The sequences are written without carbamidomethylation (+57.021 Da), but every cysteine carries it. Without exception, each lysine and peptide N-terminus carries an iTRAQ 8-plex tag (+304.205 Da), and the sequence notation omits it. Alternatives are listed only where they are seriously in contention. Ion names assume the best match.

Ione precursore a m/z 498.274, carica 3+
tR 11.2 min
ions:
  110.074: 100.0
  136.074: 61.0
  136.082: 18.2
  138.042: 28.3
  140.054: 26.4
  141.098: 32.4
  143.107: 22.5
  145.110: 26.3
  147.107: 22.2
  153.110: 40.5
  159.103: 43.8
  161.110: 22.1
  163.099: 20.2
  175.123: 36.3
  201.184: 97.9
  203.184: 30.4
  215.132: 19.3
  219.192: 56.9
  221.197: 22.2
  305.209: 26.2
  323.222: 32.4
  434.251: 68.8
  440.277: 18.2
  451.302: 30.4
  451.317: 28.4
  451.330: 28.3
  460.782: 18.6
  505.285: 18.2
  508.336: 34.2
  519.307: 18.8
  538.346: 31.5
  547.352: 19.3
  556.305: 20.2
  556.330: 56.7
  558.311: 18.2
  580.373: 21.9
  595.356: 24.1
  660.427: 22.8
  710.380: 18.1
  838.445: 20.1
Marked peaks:
556.330  y6
710.380  b5
838.445  b7
Proposed peptide: FSGGGAGVGGVPAR
ID confidence: 0.60
Alternatives: another sequence or form (confidence 0.40)
Precursor neutral mass: 1491.800 Da

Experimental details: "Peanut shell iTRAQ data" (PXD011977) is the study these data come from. The sample was taken from Arachis hypogaea. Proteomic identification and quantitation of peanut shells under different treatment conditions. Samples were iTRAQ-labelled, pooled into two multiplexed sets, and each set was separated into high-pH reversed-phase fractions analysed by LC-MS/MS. The protein sample was treated with trypsin for digestion. Spectra from TripleTOF 5600.